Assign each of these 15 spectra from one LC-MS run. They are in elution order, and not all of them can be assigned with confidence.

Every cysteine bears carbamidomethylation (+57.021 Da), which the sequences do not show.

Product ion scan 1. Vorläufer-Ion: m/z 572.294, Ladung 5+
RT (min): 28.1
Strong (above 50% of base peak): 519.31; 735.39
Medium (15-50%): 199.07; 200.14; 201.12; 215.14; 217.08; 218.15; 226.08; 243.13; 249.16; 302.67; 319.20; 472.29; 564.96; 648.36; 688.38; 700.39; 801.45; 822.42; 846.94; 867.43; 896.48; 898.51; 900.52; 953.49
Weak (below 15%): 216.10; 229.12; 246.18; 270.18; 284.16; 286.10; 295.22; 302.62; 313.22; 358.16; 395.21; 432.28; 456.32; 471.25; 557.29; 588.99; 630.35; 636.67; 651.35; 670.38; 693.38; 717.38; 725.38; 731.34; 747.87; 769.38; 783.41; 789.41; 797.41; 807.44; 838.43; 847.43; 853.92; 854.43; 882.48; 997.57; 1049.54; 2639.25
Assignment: AKLDEIHKLEAHYSGVNESSESLTAK via the M+1 peak
Conf.: near certain
Competing matches: n/a
Modified residues: none
Share of listed intensity explained: 62%
From protein: Tropomyosin (EmuJ_000787700, A0A068Y6X9)
Observed mass: 2856.434 Da (M+1 peak)
Order not fixed by the main ion series: A1-K2, D4-E5, K8-H12, Y13-G15, A25-K26
Peak assignments:
218.15: y2
319.20: y3
432.28: y4
519.31: y5
648.36: y6
735.39: y7
822.42: y8
200.14: b2
313.22: b3
557.29: b5
670.38: b6
807.44: b7
693.38: b12^2
846.94: b15^2
564.96: b15^3
896.48: b16^2
953.49: b17^2
201.12: y2-17
630.35: y6-18
717.38: y7-18
295.22: b3-18
395.21: b7-18^2
838.43: b15-17^2
199.07: ES-18 internal
215.14: LT internal
217.08: ES internal
229.12: LD internal
243.13: EI internal
358.16: LDE internal
471.25: LDEI internal

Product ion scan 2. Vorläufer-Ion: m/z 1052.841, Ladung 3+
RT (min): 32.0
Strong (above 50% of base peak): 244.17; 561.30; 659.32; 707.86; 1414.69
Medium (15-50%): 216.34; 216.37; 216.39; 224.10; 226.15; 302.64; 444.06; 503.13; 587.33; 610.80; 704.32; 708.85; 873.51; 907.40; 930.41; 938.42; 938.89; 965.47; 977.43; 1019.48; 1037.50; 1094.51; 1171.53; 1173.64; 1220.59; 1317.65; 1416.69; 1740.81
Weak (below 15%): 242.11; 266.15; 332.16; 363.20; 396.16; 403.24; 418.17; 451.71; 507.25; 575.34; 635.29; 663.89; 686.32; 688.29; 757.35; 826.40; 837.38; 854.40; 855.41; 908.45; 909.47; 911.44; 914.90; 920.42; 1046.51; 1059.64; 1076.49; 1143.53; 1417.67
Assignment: GGSHGPAATTTVGPSFVSEPPPASGPSYPGYPK via the M+2 peak
Conf.: very likely
Competing matches: n/a
Modified residues: none
Share of listed intensity explained: 58%
From protein: Marvel (EmuJ_001135300, A0A068YGB2)
Observed mass: 3155.501 Da (M+2 peak)
Order not fixed by the main ion series: G1-G5, P6-A8, P14-E19, P22-S24, P26-Y28, P29-Y31, P32-K33
Peak assignments:
244.17: y2
561.30: y5
908.45: y8
965.47: y9
1220.59: y12
610.80: y12^2
1317.65: y13
659.32: y13^2
1414.69: y14
707.86: y14^2
396.16: b5
635.29: b8
837.38: b10
938.42: b11
1037.50: b12
1094.51: b13
1740.81: b19
226.15: y2-18
920.42: b11-18
1019.48: b12-18
1076.49: b13-18
1046.51: precursor-17^3
224.10: GPS-18 internal
242.11: GPS internal
266.15: PPA internal
332.16: PSF internal
363.20: PPPA internal
507.25: PPPASG internal

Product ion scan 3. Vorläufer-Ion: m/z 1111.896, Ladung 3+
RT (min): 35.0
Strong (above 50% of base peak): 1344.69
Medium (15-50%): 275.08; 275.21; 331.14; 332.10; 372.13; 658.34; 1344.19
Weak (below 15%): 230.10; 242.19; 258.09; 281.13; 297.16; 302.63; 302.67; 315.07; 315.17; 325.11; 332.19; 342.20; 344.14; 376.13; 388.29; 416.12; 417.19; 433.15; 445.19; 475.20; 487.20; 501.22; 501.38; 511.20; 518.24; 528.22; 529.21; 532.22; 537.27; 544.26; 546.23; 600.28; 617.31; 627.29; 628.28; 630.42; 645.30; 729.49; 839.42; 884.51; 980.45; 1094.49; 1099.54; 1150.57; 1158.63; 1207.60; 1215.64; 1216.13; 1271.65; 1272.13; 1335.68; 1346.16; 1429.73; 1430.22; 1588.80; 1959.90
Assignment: VTNCGLPCNPTLRPYPNFNANSDVELLKK via the M+2 peak
Conf.: very likely
Competing matches: n/a
Modified residues: only the fixed ones
Share of listed intensity explained: 53%
From protein: Annexin (EmuJ_000041200, A0A087VWP5)
Observed mass: 3332.666 Da (M+2 peak)
Order not fixed by the main ion series: V1-N3, P7-C8, P10-D23
Peak assignments:
275.21: y2
388.29: y3
501.38: y4
630.42: y5
729.49: y6
1158.63: y20^2
1215.64: y21^2
1344.19: y23^2
315.17: b3
475.20: b4
532.22: b5
645.30: b6
1335.68: y23-17^2
297.16: b3-18
627.29: b6-18
628.28: b6-17
617.31: a6
331.14: CGL internal
332.10: NCG internal
342.20: VEL internal
372.13: PCN internal
376.13: TNC internal
433.15: TNCG internal
445.19: NCGL internal
1344.69: y23^2 M+1

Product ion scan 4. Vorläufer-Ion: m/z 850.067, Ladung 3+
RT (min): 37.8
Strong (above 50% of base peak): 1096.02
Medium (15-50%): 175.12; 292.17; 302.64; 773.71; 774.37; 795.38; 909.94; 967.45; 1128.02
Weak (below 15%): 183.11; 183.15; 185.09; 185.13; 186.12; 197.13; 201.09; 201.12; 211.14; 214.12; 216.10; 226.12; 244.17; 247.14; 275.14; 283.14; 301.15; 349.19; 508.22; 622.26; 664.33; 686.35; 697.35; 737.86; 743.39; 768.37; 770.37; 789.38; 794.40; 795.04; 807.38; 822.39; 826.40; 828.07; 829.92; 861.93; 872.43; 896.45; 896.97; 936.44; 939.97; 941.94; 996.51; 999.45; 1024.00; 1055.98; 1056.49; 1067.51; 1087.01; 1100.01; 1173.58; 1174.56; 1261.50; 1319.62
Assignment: YKGSLDCALSIMRDEGPMSLM(+15.99)R via the M+2 peak
Conf.: toss-up
Competing matches: YKGSLDCALSIMRDEGPM(+15.99)SLMR via the M+2 peak [toss-up]
Positional isomers that this scan does not fully resolve.
From protein: ADP/ATP translocase (A0A068Y8Z3)
Observed mass: 2547.179 Da (M+2 peak)
Peak assignments under the best match:
175.12: y1
807.38: y7
936.44: y8
826.40: y14^2
861.93: y15^2
941.94: y16^2
999.45: y17^2
1055.98: y18^2
1128.02: y20^2
795.04: y21^3
292.17: b2
349.19: b3
664.33: b6
1056.49: b19^2
743.39: y7-64
789.38: y7-18
872.43: y8-64
794.40: y14-64^2
829.92: y15-64^2
909.94: y16-64^2
967.45: y17-64^2
1024.00: y18-64^2
1096.02: y20-64^2
275.14: b2-17
828.07: precursor-64^3
795.38: y21^3 M+1

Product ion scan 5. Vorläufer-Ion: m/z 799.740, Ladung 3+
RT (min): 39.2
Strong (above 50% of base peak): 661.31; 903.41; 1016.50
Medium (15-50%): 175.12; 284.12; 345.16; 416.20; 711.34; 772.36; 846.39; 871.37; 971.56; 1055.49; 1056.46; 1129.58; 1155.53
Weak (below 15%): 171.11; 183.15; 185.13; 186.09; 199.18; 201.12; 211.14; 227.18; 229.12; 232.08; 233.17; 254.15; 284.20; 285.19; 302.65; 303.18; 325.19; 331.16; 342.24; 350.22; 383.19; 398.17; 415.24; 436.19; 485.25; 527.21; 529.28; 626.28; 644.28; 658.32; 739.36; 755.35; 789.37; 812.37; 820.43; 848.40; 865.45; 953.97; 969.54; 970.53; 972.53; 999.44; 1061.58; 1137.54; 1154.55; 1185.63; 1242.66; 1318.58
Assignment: AICAIENPADVIIIGGQPTCQR via the M+1 peak
Conf.: near certain
Competing matches: n/a
Modified residues: only the fixed ones
Share of listed intensity explained: 60%
From protein: Small ribosomal subunit protein uS2 (EmuJ_000720100, A0A068Y4E0)
Observed mass: 2396.198 Da (M+1 peak)
Order not fixed by the main ion series: A1-I2, P8-D10, P18-C20
Peak assignments:
175.12: y1
303.18: y2
661.31: y5
331.16: y5^2
789.37: y6
846.39: y7
903.41: y8
1016.50: y9
1129.58: y10
1242.66: y11
185.13: b2
345.16: b3
416.20: b4
529.28: b5
658.32: b6
772.36: b7
1055.49: b10
1154.55: b11
644.28: y5-17
755.35: b7-17
1137.54: b11-17
171.11: IG internal
186.09: GQ internal
199.18: II-28 internal
227.18: II internal
232.08: CA internal
284.12: PAD internal
284.20: IIG internal
383.19: PADV internal
398.17: NPAD internal

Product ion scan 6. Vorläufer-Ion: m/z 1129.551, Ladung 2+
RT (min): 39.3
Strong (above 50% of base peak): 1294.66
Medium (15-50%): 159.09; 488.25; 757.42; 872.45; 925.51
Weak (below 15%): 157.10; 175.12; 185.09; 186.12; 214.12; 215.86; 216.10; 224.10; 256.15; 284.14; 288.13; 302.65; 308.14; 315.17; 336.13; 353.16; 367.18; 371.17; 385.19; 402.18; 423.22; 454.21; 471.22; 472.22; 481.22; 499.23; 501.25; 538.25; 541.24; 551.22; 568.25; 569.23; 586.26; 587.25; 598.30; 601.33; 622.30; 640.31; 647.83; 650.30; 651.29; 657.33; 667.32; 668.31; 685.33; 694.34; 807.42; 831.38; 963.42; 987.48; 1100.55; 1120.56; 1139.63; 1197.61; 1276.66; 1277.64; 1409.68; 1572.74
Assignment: SPWTNVYDPPLDDGVLPSER via the M+1 peak
Conf.: very likely
Competing matches: n/a
Modified residues: none
Share of listed intensity explained: 85%
From protein: F-actin-capping protein subunit beta (EmuJ_000772300, A0A068YA57)
Observed mass: 2257.087 Da (M+1 peak)
Order not fixed by the main ion series: S1-P2, G14-V15, P17-E19
Peak assignments:
175.12: y1
488.25: y4
601.33: y5
757.42: y7
872.45: y8
987.48: y9
1100.55: y10
1197.61: y11
1294.66: y12
647.83: y12^2
1409.68: y13
1572.74: y14
185.09: b2
371.17: b3
472.22: b4
586.26: b5
685.33: b6
963.42: b8
471.22: y4-17
1276.66: y12-18
1277.64: y12-17
353.16: b3-18
454.21: b4-18
568.25: b5-18
569.23: b5-17
667.32: b6-18
668.31: b6-17
831.38: b7-17
157.10: a2
657.33: a6
186.12: NV-28 internal
214.12: NV internal
216.10: TN internal
256.15: PW-28 internal
284.14: PW internal
288.13: WT internal
315.17: TNV internal
367.18: PWT-18 internal
385.19: PWT internal
423.22: DPPL internal
499.23: PWTN internal
501.25: WTNV internal
538.25: PPLDD internal
598.30: PWTNV internal
159.09: imm. W

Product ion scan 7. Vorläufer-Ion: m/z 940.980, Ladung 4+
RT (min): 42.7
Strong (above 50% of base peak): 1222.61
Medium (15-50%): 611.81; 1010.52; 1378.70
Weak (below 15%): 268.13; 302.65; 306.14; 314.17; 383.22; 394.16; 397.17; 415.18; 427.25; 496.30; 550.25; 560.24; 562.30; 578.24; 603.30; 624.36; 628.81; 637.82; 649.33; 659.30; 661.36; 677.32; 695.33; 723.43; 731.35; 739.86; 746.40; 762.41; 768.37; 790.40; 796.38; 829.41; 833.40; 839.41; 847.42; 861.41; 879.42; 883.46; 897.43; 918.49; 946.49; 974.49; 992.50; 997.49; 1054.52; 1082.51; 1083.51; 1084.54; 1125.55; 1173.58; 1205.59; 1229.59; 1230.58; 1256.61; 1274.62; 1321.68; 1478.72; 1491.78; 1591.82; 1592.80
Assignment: EVITHDTTLYTFGLPSTEYVLGVPAGNCVQLHAR via the M+2 peak
Conf.: near certain
Competing matches: n/a
Modified residues: only the fixed ones
Share of listed intensity explained: 74%
From protein: NADH cytochrome b5 reductase 3 (EmuJ_000865900, A0A068YCN9)
Observed mass: 3759.891 Da (M+2 peak)
Order not fixed by the main ion series: E1-D6, F12-G13, P15-S16, T17-V20, H32-R34
Peak assignments:
383.22: y3
496.30: y4
624.36: y5
723.43: y6
883.46: y7
997.49: y8
1054.52: y9
1125.55: y10
1222.61: y11
611.81: y11^2
1321.68: y12
1378.70: y13
1491.78: y14
746.40: y14^2
992.50: y18^2
1084.54: y20^2
695.33: b6
796.38: b7
897.43: b8
1010.52: b9
1173.58: b10
1274.62: b11
637.82: b11^2
1478.72: b13
739.86: b13^2
1205.59: y11-17
603.30: y11-17^2
562.30: b5-18
879.42: b8-18
1256.61: b11-18
628.81: b11-18^2
306.14: TFG internal
394.16: TEY internal
415.18: PSTE internal
578.24: PSTEY internal
677.32: PSTEYV internal

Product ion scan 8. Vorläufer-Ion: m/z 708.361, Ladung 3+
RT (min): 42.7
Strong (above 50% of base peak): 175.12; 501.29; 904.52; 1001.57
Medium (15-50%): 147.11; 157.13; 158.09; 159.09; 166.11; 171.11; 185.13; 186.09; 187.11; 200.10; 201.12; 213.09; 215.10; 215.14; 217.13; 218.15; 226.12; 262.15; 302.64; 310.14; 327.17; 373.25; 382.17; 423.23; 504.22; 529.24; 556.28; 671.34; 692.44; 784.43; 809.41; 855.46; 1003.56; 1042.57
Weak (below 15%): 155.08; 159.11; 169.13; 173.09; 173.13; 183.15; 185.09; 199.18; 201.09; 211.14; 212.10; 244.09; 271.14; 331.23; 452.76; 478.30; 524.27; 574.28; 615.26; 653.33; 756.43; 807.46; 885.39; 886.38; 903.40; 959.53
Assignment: EAAQFANNGAFPPDLTFIAK via the M+1 peak
Conf.: very likely
Competing matches: n/a
Modified residues: none
Share of listed intensity explained: 43%
From protein: Ubiquinol cytochrome c reductase cytochrome c1 (EmuJ_000190600, A0A087W082)
Observed mass: 2122.061 Da (M+1 peak)
Order not fixed by the main ion series: E1-A2, A3-G9, A10-F11, L15-T16, F17-I18
Peak assignments:
147.11: y1
218.15: y2
478.30: y4
692.44: y6
807.46: y7
904.52: y8
452.76: y8^2
1001.57: y9
501.29: y9^2
201.09: b2
903.40: b9
201.12: y2-17
382.17: b4-18
529.24: b5-18
885.39: b9-18
886.38: b9-17
173.09: a2
271.14: AAQ internal
310.14: PPD internal
423.23: PPDL internal
524.27: PPDLT internal
574.28: PDLTF internal
671.34: PPDLTF internal

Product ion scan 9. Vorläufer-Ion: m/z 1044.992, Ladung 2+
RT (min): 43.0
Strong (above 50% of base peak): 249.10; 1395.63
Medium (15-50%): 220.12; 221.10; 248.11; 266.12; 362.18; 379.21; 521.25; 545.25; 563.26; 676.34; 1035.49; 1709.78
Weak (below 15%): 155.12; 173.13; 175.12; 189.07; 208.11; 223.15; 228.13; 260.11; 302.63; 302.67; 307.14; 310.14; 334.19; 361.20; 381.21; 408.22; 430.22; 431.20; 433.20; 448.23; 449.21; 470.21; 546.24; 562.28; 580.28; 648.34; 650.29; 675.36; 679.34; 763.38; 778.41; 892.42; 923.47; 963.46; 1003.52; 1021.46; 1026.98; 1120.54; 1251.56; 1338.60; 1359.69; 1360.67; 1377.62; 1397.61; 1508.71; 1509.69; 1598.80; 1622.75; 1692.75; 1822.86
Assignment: QHISNIGSMVEELESQMR via the M+1 peak
Conf.: very likely
Competing matches: n/a
Modified residues: none
Share of listed intensity explained: 72%
From protein: F-actin-capping protein subunit beta (EmuJ_000772300, A0A068YA57)
Observed mass: 2087.969 Da (M+1 peak)
Order not fixed by the main ion series: Q1-H2, S15-M17
Peak assignments:
175.12: y1
521.25: y4
650.29: y5
763.38: y6
892.42: y7
1021.46: y8
1120.54: y9
1251.56: y10
1338.60: y11
1395.63: y12
1508.71: y13
1622.75: y14
1709.78: y15
1822.86: y16
266.12: b2
379.21: b3
580.28: b5
1377.62: y12-18
1692.75: y15-17
248.11: b2-18
249.10: b2-17
361.20: b3-18
362.18: b3-17
448.23: b4-18
449.21: b4-17
562.28: b5-18
563.26: b5-17
675.36: b6-18
676.34: b6-17
1035.49: precursor-18^2
228.13: NI internal
260.11: QM internal

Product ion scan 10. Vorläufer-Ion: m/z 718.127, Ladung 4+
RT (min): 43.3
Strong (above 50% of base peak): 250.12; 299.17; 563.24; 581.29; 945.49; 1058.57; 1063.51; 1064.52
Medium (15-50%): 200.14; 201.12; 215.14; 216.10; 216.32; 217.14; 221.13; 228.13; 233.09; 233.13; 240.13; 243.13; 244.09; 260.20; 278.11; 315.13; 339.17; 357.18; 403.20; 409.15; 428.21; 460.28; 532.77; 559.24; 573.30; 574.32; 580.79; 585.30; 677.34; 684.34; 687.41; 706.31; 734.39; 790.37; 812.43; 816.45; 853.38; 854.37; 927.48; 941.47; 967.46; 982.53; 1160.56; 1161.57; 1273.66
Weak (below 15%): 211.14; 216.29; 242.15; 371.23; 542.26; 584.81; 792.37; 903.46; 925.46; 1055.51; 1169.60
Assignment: NAINELKAQQENLQSQIEELNAEIK via the M+2 peak
Conf.: near certain
Competing matches: n/a
Modified residues: none
Share of listed intensity explained: 33%
From protein: Tropomyosin (EmuJ_000787700, A0A068Y6X9)
Observed mass: 2868.479 Da (M+2 peak)
Order not fixed by the main ion series: N1-I3, N4-E5, L6-Q9, Q10-N12, L13-Q14, S15-Q16, A22-E23, I24-K25
Peak assignments:
260.20: y2
460.28: y4
574.32: y5
687.41: y6
816.45: y7
945.49: y8
1058.57: y9
1273.66: y11
299.17: b3
542.26: b5
982.53: b9
677.34: b12^2
371.23: y3-18
927.48: y8-18
1169.60: y10-17
585.30: y10-17^2
315.13: NAE internal
339.17: INE-18 internal
357.18: INE internal
428.21: AINE internal

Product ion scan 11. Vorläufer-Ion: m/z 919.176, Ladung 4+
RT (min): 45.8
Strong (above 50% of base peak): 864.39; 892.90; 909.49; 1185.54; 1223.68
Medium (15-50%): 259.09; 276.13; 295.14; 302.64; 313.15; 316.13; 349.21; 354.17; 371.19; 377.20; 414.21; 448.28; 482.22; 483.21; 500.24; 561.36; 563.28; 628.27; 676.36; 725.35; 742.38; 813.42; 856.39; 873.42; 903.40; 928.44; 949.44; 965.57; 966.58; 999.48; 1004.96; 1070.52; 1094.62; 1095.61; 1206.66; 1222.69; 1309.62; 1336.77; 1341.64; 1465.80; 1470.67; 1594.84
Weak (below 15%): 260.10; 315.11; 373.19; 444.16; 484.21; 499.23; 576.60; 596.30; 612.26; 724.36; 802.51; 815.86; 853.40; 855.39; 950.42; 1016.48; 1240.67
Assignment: IAGSNAEVMPSQWEFQIGPCEGVDAADHLWMAR via the M+1 peak
Conf.: near certain
Competing matches: n/a
Modified residues: only the fixed ones
Share of listed intensity explained: 51%
From protein: Glutamine synthetase (EmuJ_000959900, A0A068YI65)
Observed mass: 3672.675 Da (M+1 peak)
Order not fixed by the main ion series: I1-V8, P10-Q12, W13-Q16, G22-D24, M31-R33
Peak assignments:
377.20: y3
563.28: y4
676.36: y5
813.42: y6
928.44: y7
999.48: y8
1070.52: y9
1341.64: y12
1470.67: y13
815.86: y14^2
864.39: y15^2
576.60: y15^3
892.90: y16^2
949.44: y17^2
742.38: b8
873.42: b9
1185.54: b12
1004.96: y18-17^2
724.36: b8-18
725.35: b8-17
856.39: b9-17
276.13: FQ internal
295.14: PSQ-18 internal
313.15: PSQ internal
316.13: WE internal
444.16: GPCE internal
499.23: PSQW internal
628.27: PSQWE internal
500.24: PSQW internal M+1

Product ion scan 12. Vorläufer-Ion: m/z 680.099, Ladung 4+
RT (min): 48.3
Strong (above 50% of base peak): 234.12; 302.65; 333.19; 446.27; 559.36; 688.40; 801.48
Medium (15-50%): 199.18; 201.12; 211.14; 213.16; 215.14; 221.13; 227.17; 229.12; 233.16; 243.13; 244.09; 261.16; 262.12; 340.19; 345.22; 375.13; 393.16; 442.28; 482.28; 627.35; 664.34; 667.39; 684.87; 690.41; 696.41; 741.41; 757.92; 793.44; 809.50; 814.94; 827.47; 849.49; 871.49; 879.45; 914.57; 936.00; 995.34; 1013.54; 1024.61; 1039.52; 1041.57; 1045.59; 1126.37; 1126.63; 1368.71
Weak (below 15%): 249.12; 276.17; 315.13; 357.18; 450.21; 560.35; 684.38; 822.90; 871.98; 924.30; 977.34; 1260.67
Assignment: NFMQDPLEIFIDNDSKLTLHGLR via the M+1 peak
Conf.: near certain
Competing matches: n/a
Modified residues: none
Share of listed intensity explained: 28%
From protein: RNA helicase (EmuJ_000546900, A0A068Y0Y7)
Observed mass: 2716.367 Da (M+1 peak)
Order not fixed by the main ion series: N1-F2, Q4-L7, N13-D14, S15-K16, T18-L19, G21-R23
Peak assignments:
345.22: y3
482.28: y4
696.41: y6
809.50: y7
1024.61: y9
627.35: y11^2
1368.71: y12
684.87: y12^2
741.41: y13^2
814.94: y14^2
871.49: y15^2
936.00: y16^2
262.12: b2
393.16: b3
234.12: a2
340.19: PLE internal
375.13: MQD internal

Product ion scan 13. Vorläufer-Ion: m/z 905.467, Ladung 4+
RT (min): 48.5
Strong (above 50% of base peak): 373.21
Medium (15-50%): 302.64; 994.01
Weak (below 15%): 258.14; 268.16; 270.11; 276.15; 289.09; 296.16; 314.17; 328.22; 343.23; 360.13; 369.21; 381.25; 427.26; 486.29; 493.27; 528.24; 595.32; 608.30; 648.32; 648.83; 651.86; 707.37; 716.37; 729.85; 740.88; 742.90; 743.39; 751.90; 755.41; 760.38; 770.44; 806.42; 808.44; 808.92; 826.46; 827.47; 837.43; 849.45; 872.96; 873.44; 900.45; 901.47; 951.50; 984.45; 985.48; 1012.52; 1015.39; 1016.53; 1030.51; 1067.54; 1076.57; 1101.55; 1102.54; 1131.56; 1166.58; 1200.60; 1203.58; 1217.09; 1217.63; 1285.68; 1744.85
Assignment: EAILNGAHPISLSQAIELAGLQCQAEMGNLIPEK via the M+3 peak
Conf.: toss-up
Competing matches: EAILNGAHPISLSQAIELAGLQ(+0.98)CQAEMGNLIPEK via the M+2 peak [long shot]; EAILNGAHPISLSQAIELAGLQCQ(+0.98)AEMGNLIPEK via the M+2 peak [long shot]
Either deamidation, or the instrument picked a heavier isotope.
From protein: Talin 2 (EmuJ_001166200, A0A068XTY4)
Observed mass: 3617.839 Da (M+3 peak)
Peak assignments under the best match:
276.15: y2
373.21: y3
486.29: y4
770.44: y7
901.47: y8
1030.51: y9
1101.55: y10
1200.60: y22^2
314.17: b3
427.26: b4
806.42: b8
716.37: b14^2
751.90: b15^2
808.44: b16^2
872.96: b17^2
258.14: y2-18
1012.52: y9-18
296.16: b3-18
1285.68: b13-18
707.37: b14-18^2
742.90: b15-18^2
743.39: b15-17^2
900.45: precursor-17^4
289.09: QC internal
360.13: CQA internal

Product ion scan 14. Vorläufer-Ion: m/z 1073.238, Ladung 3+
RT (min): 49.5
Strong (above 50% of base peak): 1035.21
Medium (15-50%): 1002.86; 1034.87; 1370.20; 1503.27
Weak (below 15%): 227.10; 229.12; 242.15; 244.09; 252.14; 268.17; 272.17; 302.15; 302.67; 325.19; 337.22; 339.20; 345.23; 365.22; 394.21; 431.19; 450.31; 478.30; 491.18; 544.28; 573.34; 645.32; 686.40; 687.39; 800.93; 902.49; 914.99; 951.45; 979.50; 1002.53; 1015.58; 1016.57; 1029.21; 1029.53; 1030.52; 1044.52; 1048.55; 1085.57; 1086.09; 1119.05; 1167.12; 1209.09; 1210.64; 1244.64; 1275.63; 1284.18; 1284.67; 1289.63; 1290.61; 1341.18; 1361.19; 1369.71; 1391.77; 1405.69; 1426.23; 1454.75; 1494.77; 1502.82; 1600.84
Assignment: IPPGIGNFSYLVELDISRNDISELPTSLR via the M+2 peak
Conf.: near certain
Competing matches: n/a
Modified residues: none
Share of listed intensity explained: 75%
From protein: Leucine rich repeat (EmuJ_000988700, A0A068YC90)
Observed mass: 3216.692 Da (M+2 peak)
Order not fixed by the main ion series: L11-V12, L14-D15, I16-R18, N19-D20, S22-L24, P25-R29
Peak assignments:
573.34: y5
902.49: y8
1015.58: y9
1244.64: y11
1600.84: y14
800.93: y14^2
914.99: y16^2
979.50: y17^2
1085.57: y19^2
1167.12: y20^2
1210.64: y21^2
1284.18: y22^2
1341.18: y23^2
1369.71: y24^2
1426.23: y25^2
1454.75: y26^2
1503.27: y27^2
1002.53: y27^3
1034.87: y28^3
365.22: b4
478.30: b5
1275.63: y22-17^2
1361.19: y24-17^2
1494.77: y27-17^2
337.22: a4
450.31: a5
252.14: PPG internal
268.17: PGI internal
325.19: PGIG internal
1002.86: y27^3 M+1
1035.21: y28^3 M+1
1086.09: y19^2 M+1
1284.67: y22^2 M+1

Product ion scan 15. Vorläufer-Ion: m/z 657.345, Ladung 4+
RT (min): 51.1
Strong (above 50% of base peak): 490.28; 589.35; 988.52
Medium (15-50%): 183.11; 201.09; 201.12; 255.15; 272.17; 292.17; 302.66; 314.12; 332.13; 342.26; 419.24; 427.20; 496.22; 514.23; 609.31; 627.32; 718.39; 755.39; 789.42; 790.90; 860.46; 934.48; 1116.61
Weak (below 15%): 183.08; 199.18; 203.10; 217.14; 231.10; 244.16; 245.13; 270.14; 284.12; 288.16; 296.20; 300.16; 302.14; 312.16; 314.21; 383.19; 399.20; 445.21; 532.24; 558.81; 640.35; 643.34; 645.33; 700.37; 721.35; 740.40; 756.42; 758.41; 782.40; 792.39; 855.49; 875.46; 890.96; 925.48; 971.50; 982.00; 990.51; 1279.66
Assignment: EAMLSIISSLATEYKQAAEVAFPR via the M+1 peak
Conf.: near certain
Competing matches: n/a
Modified residues: none
Share of listed intensity explained: 84%
From protein: Sj ts4 protein (EmuJ_000393000, A0A068XWY5)
Observed mass: 2625.351 Da (M+1 peak)
Order not fixed by the main ion series: E1-A2, S9-L10, T12-E13, P23-R24
Peak assignments:
272.17: y2
419.24: y3
490.28: y4
589.35: y5
718.39: y6
789.42: y7
860.46: y8
988.52: y9
558.81: y10^2
1279.66: y11
640.35: y11^2
755.39: y13^2
790.90: y14^2
890.96: y16^2
934.48: y17^2
201.09: b2
332.13: b3
445.21: b4
532.24: b5
645.33: b6
758.41: b7
1116.61: b11
255.15: y2-17
700.37: y6-18
971.50: y9-17
782.40: y14-17^2
925.48: y17-18^2
982.00: y18-18^2
183.08: b2-18
314.12: b3-18
427.20: b4-18
514.23: b5-18
627.32: b6-18
740.40: b7-18
183.11: LS-18 internal
201.12: LS internal
203.10: TE-28 internal
217.14: ML-28 internal
231.10: TE internal
245.13: ML internal
270.14: ISS-18 internal
284.12: ATE-18 internal
288.16: ISS internal
292.17: YK internal
296.20: LSI-18 internal
300.16: AEV internal
302.14: ATE internal
314.21: LSI internal

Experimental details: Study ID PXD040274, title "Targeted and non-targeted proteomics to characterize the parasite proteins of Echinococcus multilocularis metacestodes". The biological source of the sample is Echinococcus multilocularis. The sample: material: metacestode vesicle tissue; method: nanoLC C18, Q Exactive, data-dependent label-free. The protease used was trypsin. Acquired with HCD fragmentation.